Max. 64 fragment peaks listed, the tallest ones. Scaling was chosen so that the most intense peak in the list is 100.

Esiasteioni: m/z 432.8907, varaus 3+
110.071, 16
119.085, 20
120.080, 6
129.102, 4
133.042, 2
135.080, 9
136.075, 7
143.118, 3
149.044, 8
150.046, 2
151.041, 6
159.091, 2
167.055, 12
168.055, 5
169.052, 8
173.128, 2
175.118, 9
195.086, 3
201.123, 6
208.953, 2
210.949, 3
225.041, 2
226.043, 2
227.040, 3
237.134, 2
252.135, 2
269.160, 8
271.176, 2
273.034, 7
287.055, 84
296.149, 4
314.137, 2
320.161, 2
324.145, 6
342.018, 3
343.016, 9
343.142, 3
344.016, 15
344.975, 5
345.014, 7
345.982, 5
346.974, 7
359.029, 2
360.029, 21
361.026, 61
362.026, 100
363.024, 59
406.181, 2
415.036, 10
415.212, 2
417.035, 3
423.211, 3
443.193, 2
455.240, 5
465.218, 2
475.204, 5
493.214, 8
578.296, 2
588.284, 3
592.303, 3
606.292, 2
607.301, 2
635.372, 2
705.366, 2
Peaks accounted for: 269.160 -> y2 +HL | 455.240 -> y3 +W | 592.303 -> y4 +H | 195.086 -> b2 +HG | 406.181 -> b5 +GPG | 493.214 -> b6 +S | 606.292 -> b7 +I | 705.366 -> b8 +V | 475.204 -> b6-H2O | 588.284 -> b7-H2O | 465.218 -> a6 | 110.071 -> imm(H) | 159.091 -> imm(W)
Proposed sequence: HGGPGSIVHWHL, fairly confident, 90%
Formula: C60H85N19O14
Mass error: -1.6 ppm
Intensity explained: 10%
Neutral mass: 1295.650 Da
Specificity: one end was not made by the enzyme
Residues whose order the peaks leave open: H1-G2, G3-G5, H11-L12

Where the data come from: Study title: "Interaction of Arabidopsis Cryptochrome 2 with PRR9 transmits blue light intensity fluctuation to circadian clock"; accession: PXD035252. Species sampled: Arabidopsis thaliana. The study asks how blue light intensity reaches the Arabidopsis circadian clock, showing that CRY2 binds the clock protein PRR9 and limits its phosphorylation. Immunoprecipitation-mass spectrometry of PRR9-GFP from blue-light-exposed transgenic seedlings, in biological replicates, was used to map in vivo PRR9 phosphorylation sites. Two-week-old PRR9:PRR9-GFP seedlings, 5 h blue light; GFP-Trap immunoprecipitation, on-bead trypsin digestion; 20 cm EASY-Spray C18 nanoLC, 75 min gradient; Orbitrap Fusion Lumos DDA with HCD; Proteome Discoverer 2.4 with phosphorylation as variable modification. The digest was prepared with trypsin. Instrument: Orbitrap Fusion Lumos; fragmentation: HCD.